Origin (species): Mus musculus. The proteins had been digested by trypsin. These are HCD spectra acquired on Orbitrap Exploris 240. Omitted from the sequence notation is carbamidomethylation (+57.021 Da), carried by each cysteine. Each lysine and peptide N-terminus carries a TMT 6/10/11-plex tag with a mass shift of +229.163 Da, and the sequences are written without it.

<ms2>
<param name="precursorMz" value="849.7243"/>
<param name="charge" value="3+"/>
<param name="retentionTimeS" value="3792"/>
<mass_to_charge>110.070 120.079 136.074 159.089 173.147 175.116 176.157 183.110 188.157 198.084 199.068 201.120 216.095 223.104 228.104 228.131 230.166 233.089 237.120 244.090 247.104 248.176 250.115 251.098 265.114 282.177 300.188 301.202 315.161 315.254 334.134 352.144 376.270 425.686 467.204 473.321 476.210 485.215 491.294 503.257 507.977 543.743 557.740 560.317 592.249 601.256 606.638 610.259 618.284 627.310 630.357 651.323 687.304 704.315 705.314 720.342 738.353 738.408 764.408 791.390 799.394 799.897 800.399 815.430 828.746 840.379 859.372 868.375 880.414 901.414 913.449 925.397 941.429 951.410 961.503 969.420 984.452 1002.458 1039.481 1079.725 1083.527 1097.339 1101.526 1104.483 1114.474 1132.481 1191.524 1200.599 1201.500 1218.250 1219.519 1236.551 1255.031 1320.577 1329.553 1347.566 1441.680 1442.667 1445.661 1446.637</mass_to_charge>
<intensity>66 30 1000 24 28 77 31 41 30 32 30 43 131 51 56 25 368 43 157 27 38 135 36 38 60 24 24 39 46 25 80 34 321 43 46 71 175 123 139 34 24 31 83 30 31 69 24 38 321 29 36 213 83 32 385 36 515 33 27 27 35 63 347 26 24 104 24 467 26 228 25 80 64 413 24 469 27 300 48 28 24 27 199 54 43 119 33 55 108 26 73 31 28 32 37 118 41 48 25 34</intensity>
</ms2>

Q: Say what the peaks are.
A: y1 (376.270) | y2 (491.294) | y3 (651.323) | y4 (738.353) | y5 (901.414) | y6 (1002.458) | y7 (1101.526) | y8 (1200.599) | b3 (503.257) | b4 (618.284) | b5 (705.314) | b6 (868.375) | b7 (969.420) | b8 (1132.481) | b9 (1219.519) | b10 (1347.566) | b11 (1446.637) | y4-H2O (720.342) | y6-H2O (984.452) | b5-H2O (687.304) | b7-H2O (951.410) | b8-H2O (1114.474) | b9-H2O (1201.500) | b10-H2O (1329.553) | a6 (840.379) | a7 (941.429) | a8 (1104.483) | a9 (1191.524) | internal-VT-H2O (183.110) | internal-SQ-H2O (198.084) | internal-VT (201.120) | internal-SQ (216.095) | internal-SY-CO (223.104) | internal-QV (228.131) | internal-SY-H2O (233.089) | internal-YT-CO (237.120) | internal-YT-H2O (247.104) | internal-SY (251.098) | internal-YT (265.114) | internal-VVT-H2O (282.177) | internal-VVT (300.188) | internal-SQV (315.161) | internal-SYT-H2O (334.134) | internal-SYT (352.144) | imm(Y) (136.074) | cleaved tag (230.166)

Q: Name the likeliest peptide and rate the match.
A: GESDSYTYSQVVTYSCDK
Confidence in the match: 99%

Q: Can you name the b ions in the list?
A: b3, b4, b5, b6, b7, b8, b9, b10 and b11.